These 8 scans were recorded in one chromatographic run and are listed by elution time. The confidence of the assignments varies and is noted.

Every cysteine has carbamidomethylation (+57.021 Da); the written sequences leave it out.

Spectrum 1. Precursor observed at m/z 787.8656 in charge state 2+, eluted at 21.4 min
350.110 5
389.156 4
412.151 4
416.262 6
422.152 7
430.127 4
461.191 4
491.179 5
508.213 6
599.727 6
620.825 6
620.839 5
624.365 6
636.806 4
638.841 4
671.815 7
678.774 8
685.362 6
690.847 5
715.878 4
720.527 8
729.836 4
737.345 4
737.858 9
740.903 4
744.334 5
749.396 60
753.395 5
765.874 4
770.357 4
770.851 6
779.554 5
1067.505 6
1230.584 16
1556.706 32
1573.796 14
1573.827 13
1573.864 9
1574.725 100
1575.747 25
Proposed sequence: TNEYQ[Deamidated]NAEAHQLR
How sure: about even
Alternatives: TNEYQN[Deamidated]AEAHQLR - less likely
The site of the modification is ambiguous.
Precursor neutral mass: 1573.717 Da
Assignments (best match): {"1574.73": "prec", "1230.58": "y10", "671.82": "y11-17^2+", "416.26": "y3", "624.37": "y5", "1067.51": "y9", "508.21": "b4", "491.18": "b4-17", "753.40": "y6", "737.35": "y12^2+"}

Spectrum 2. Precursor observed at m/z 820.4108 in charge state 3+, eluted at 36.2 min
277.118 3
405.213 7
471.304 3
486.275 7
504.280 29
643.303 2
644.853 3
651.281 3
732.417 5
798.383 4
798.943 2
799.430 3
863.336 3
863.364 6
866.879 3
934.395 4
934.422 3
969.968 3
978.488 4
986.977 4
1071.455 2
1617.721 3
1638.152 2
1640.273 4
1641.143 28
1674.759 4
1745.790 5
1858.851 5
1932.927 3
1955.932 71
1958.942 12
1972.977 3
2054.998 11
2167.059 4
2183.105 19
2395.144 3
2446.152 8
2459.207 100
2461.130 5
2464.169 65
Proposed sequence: FEKVPLAGNAFITHAPDNCTEK
How sure: almost certain
Alternatives: none found
Monoisotopic mass: 2458.1951 Da | Matched intensity: 64% | Backbone bonds with an ion: 12 of 21 | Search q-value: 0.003 | Precursor neutral mass: 2458.211 Da | Peptide ends: one end was not made by the enzyme | Order not fixed by the main ion series: F1-E2, N9-F11, I12-T13, P16-D17, N18-K22
Assignments: {"2459.21": "prec", "1955.93": "y18", "504.28": "b4", "2183.11": "y20", "2055.00": "y19", "486.28": "b4-18", "405.21": "b3", "863.36": "y7", "1745.79": "y16", "1858.85": "y17", "2167.06": "b20-17", "934.40": "y8", "1674.76": "y15", "1617.72": "y14", "651.28": "y5", "969.97": "y18-17^2+", "277.12": "b2", "798.94": "b15^2+", "643.30": "y11^2+", "1071.46": "y9"}

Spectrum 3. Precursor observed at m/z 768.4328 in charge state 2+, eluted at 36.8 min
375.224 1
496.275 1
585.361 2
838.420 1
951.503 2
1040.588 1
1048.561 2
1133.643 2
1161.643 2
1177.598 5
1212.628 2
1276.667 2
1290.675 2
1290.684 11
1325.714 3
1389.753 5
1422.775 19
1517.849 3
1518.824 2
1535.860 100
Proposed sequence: IPIGDQGRNPIEVK
How sure: almost certain
Alternatives: none found
Monoisotopic mass: 1534.8467 Da | Matched intensity: 91% | Backbone bonds with an ion: 9 of 13 | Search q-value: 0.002 | Precursor neutral mass: 1534.851 Da | Peptide ends: one end was not made by the enzyme | Order not fixed by the main ion series: G4-D5, Q6-N9
Assignments: {"1535.86": "prec", "1422.78": "y13", "1290.68": "b12", "1389.75": "b13", "1325.71": "y12", "1161.64": "b11", "1212.63": "y11", "951.50": "b9", "585.36": "y5", "1133.64": "a11", "1048.56": "b10", "496.28": "b5", "1040.59": "y9", "375.22": "y3"}

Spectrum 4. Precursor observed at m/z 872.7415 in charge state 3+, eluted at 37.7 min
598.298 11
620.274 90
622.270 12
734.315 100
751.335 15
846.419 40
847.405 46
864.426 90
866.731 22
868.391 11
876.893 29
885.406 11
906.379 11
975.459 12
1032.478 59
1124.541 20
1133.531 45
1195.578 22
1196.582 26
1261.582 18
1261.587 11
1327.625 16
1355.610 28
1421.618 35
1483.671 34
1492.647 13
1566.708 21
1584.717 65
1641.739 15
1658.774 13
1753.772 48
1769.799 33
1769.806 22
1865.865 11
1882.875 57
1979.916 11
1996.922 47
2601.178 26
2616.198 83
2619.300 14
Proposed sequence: SLYHYSIPYACQTGQINPCTN[Deamidated]K
How sure: highly likely
Alternatives: none found
Monoisotopic mass: 2615.1785 Da | Matched intensity: 87% | Backbone bonds with an ion: 11 of 21 | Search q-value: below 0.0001 | Precursor neutral mass: 2615.203 Da | Order not fixed by the main ion series: S1-S6, P8-Y9, P18-K22
Assignments: {"734.32": "y6", "620.27": "y5", "864.43": "b7", "2616.20": "prec", "1584.72": "b13", "1032.48": "y9", "1882.88": "b16", "1996.92": "b17", "847.41": "y7", "1133.53": "y10", "846.42": "b7-18", "1421.62": "y12", "1483.67": "b12", "1769.80": "b15", "876.89": "y15^2+", "1355.61": "b11", "1196.58": "b10 isotope", "866.73": "prec-18^3+", "1195.58": "b10", "1566.71": "b13-18", "1124.54": "b9", "1261.58": "y11", "1327.63": "a11", "1641.74": "b14", "751.34": "b6", "1492.65": "y13", "975.46": "y8", "598.30": "b10^2+", "1865.87": "y16", "1979.92": "b17-17", "885.41": "b15^2+"}

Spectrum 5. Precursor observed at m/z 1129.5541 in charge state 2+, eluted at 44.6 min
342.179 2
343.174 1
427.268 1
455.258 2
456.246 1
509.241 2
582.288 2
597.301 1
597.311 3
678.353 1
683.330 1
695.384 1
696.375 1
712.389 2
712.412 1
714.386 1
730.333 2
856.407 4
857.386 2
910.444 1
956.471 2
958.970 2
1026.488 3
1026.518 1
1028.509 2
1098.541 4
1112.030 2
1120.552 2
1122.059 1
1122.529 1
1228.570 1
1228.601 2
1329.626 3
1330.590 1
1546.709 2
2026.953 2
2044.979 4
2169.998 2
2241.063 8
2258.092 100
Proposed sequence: VNQIGSLSETMAAVQ[Deamidated]MAQHNK
How sure: more likely than not
Alternatives: none found
Precursor neutral mass: 2257.094 Da
Assignments: {"2258.09": "prec", "1098.54": "y10", "2044.98": "y19", "597.31": "y5", "956.47": "y8", "712.39": "b7", "857.39": "y7", "342.18": "b3", "958.97": "y18^2+", "1120.55": "prec-18^2+", "455.26": "b4", "730.33": "y13^2+", "2026.95": "y19-18", "509.24": "y4-17", "1546.71": "y14", "582.29": "b6-17", "427.27": "a4", "695.38": "b7-17"}

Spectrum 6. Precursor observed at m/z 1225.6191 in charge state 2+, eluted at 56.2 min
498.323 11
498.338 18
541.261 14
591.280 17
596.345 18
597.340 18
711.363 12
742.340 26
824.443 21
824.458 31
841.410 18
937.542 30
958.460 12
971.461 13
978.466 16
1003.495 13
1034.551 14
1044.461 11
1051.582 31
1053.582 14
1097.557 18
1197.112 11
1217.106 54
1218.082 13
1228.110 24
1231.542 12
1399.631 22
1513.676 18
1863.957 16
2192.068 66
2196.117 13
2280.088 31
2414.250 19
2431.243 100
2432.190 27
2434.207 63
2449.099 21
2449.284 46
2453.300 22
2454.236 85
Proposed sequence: VASPQLN[Deamidated]IINPAAGMMVYDTTSR
How sure: more likely than not
Alternatives: VASPQ[Deamidated]LNIINPAAGMMVYDTTSR - less likely
The site of the modification is ambiguous.
Precursor neutral mass: 2449.224 Da
Assignments (best match): {"1217.11": "prec-17^2+", "1051.58": "b10", "2280.09": "y21", "824.46": "b8", "937.54": "b9", "742.34": "y6", "1399.63": "y13", "1513.68": "y14", "596.35": "b6", "841.41": "y7", "1034.55": "b10-17", "1231.54": "y11", "711.36": "b7"}

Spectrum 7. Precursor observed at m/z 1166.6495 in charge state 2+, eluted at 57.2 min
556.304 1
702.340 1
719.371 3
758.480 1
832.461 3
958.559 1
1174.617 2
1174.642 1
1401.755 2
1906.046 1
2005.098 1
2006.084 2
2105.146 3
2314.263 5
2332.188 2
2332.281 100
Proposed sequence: NLVTGAYLVNITDEAGKVVLN[Deamidated]K
How sure: more likely than not
Alternatives: none found
Precursor neutral mass: 2331.284 Da
Assignments: {"2332.28": "prec", "719.37": "b7", "2105.15": "y20", "832.46": "b8", "2006.08": "y19", "1401.76": "y13", "556.30": "b6", "958.56": "y9", "758.48": "y7", "1174.64": "y11", "702.34": "b7-17"}

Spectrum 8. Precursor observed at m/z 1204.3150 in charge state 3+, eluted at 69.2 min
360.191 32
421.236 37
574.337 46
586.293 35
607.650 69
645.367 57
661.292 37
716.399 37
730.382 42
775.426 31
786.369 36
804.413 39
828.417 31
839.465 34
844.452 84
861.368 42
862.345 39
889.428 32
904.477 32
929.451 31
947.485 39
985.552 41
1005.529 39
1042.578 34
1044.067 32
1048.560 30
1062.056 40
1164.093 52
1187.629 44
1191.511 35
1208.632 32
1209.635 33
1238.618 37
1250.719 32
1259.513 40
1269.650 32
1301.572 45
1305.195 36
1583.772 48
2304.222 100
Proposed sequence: LTGNTLFAAIALNTYGIAQQGAIVYVTEAATLANR selected as M+1
How sure: less likely
Alternatives: LTGNTLFAAIALNTYGIAQ[Deamidated]QGAIVYVTEAATLANR - less likely; LTGNTLFAAIALNTYGIAQQ[Deamidated]GAIVYVTEAATLANR - less likely; LTGNTLFAAIALN[Deamidated]TYGIAQQGAIVYVTEAATLANR - less likely
Precursor neutral mass: 3609.923 Da (M+1 peak)
Assignments (best match): {"645.37": "y6", "574.34": "y5", "730.38": "b7-17", "985.55": "b10-17", "716.40": "y7", "1209.64": "y11 isotope", "1208.63": "y11", "828.42": "y8-17", "929.45": "y9-17"}

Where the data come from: Organism of origin: Chryseobacterium nematophagum. The protease used was trypsin. Acquisition instrument: timsTOF HT.